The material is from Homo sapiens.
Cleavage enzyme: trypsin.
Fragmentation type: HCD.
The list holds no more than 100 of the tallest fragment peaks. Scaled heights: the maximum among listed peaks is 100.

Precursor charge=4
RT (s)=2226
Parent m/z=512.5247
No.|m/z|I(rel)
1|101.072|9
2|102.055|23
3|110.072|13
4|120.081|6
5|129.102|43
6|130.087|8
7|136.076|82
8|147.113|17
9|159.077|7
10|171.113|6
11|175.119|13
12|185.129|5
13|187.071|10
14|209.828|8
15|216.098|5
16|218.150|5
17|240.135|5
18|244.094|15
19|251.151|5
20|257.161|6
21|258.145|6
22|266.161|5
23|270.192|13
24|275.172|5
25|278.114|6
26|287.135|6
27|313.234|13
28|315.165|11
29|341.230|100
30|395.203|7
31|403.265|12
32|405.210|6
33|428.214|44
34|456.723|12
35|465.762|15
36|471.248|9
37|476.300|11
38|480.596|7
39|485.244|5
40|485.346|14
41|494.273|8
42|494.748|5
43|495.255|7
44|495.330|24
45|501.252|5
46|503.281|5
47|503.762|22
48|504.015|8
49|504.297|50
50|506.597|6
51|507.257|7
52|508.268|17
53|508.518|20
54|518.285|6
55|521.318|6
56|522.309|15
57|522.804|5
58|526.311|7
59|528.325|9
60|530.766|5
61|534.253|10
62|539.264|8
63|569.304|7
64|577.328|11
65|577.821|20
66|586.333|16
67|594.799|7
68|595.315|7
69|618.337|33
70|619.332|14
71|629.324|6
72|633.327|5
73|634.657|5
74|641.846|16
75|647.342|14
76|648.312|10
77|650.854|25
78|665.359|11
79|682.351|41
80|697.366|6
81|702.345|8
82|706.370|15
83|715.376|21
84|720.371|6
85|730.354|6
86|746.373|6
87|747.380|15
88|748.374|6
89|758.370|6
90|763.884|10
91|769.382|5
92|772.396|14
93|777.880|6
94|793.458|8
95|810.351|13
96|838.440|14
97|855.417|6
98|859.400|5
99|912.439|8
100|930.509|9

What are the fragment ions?
  147.113 y1
  275.172 y2
  403.265 y3
  665.359 y5
  793.458 y6
  930.509 y7
  465.762 y7++
  522.309 y8++
  586.333 y9++
  650.854 y10++
  715.376 y11++
  772.396 y12++
  270.192 b2
  341.230 b3
  504.297 b4
  618.337 b5
  747.380 b6
  129.102 y1-H2O
  130.087 y1-NH3
  257.161 y2-H2O
  258.145 y2-NH3
  577.328 y9-H2O++
  577.821 y9-NH3++
  641.846 y10-H2O++
  706.370 y11-H2O++
  763.884 y12-NH3++
  730.354 b6-NH3
  859.400 b7-NH3
  313.234 a3
  476.300 a4
  508.268 prec-NH3++++
  185.129 LA internal
  216.098 NE-CO internal
  244.094 NE internal
  251.151 IH internal
  266.161 HK internal
  278.114 YN internal
  526.311 IHKF internal
  101.072 Q immonium
  102.055 E immonium
  110.072 H immonium
  120.081 F immonium
  136.076 Y immonium
  508.518 prec-NH3++++ 13C

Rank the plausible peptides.
RLAYNEEQIHKFDKQK (confidence 99%)

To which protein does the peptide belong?
Serine/threonine-protein kinase TBK1 (TBK1, Q9UHD2), residues 574 to 589.